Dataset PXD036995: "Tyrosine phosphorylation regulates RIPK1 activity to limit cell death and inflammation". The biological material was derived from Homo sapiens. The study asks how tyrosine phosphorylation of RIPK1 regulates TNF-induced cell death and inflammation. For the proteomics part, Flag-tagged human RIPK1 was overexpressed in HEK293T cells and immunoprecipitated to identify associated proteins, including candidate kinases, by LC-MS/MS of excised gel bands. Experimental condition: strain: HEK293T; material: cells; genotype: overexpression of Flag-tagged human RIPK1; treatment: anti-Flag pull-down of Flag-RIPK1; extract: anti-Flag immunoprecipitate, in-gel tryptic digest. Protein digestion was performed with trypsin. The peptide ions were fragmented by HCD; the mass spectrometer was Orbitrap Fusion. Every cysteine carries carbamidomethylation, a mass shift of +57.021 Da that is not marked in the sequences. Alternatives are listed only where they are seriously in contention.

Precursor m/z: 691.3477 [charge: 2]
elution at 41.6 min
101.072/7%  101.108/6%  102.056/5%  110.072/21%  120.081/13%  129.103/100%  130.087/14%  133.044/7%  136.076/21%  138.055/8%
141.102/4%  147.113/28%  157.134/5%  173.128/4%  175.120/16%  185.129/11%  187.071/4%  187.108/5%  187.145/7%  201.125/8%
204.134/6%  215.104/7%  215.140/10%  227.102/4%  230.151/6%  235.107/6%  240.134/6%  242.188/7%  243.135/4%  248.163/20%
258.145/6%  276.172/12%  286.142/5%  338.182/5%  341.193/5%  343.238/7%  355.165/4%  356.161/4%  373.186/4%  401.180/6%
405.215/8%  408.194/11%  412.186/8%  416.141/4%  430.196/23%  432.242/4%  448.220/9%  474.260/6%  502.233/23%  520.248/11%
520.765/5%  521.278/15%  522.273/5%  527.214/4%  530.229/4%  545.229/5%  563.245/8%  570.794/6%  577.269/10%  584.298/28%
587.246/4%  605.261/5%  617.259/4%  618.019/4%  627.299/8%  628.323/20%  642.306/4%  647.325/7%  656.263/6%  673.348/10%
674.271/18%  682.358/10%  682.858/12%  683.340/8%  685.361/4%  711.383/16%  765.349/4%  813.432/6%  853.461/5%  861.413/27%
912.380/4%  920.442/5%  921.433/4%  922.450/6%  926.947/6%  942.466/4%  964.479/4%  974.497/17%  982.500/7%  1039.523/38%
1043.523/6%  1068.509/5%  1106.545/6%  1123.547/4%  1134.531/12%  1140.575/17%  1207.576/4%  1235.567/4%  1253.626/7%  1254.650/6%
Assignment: VDVFREDLCTK
Estimated confidence: 99%
Molecular formula: C59H96N16O20S
Error: +7.3 ppm
Matched intensity: 35%
Protein match: Proteasome activator complex subunit 1 (PSME1, Q06323)
Location: 14-24
Species: Homo sapiens
Measured neutral mass: 1380.681 Da
Identified fragments:
- 101.108: immonium K
- 102.056: immonium E
- 120.081: immonium F
- 129.103: y1-H2O
- 130.087: y1-NH3
- 133.044: immonium C(cam)
- 147.113: y1
- 187.108: a2
- 215.104: b2
- 230.151: y2-H2O
- 248.163: y2
- 401.180: int(RED)
- 408.194: y3
- 521.278: y4
- 584.298: y9++
- 765.349: y6
- 861.413: b7
- 974.497: b8
- 1068.509: y8
- 1134.531: b9
- 1207.576: a10
- 1235.567: b10